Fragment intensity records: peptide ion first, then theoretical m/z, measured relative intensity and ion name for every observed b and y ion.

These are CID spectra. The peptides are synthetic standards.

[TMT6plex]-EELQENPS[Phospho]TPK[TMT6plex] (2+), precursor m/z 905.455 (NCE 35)
359.213[160] "b1"
376.276[230] "y1"
419.717[10] "y5 2+"
473.328[470] "y2"
488.255[100] "b2"
541.260[20] "y7 2+"
574.376[260] "y3"
601.339[120] "b3"
605.289[30] "y8 2+"
726.353[30] "y10 2+"
729.398[180] "b4"
741.375[280] "y4"
838.427[330] "y5"
858.441[829] "b5"
952.470[60] "y6"
972.484[999] "b6"
1069.536[30] "b7"
1081.513[20] "y7"
1209.571[20] "y8"
1236.535[10] "b8"
1322.656[30] "y9"
1337.582[20] "b9"
1434.635[30] "b10"

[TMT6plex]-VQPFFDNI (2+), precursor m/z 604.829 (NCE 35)
246.145[90] "y2"
329.239[70] "b1"
361.172[190] "y3"
457.297[999] "b2"
508.240[180] "y4"
554.350[100] "b3"
701.418[360] "b4"
752.361[579] "y6"
848.487[539] "b5"
880.420[40] "y7"
963.514[240] "b6"
1077.557[110] "b7"

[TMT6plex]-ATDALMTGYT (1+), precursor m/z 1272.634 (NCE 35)
402.255[20] "b2"
517.282[490] "b3"
588.319[280] "b4"
701.403[529] "b5"
832.444[500] "b6"
933.491[360] "b7"
972.434[170] "y9"
990.513[390] "b8"
1153.576[999] "b9"

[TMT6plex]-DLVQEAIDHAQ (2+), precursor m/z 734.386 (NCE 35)
345.197[50] "b1"
355.172[90] "y3"
458.281[50] "b2"
470.199[90] "y4"
557.350[110] "b3"
583.283[30] "y5"
625.833[999] "b9 2+"
654.321[60] "y6"
661.351[969] "b10 2+"
685.408[110] "b4"
783.363[20] "y7"
814.451[150] "b5"
885.488[230] "b6"
911.422[20] "y8"
998.572[310] "b7"
1010.490[20] "y9"
1113.599[549] "b8"
1123.574[30] "y10"
1250.658[20] "b9"

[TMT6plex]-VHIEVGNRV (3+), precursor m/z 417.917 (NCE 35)
388.230[43] "y3"
393.727[22] "y7 2+"
432.761[33] "b6 2+"
445.252[630] "y4"
466.298[999] "b2"
544.320[782] "y5"
579.382[119] "b3"
673.363[543] "y6"
708.424[54] "b4"
786.447[33] "y7"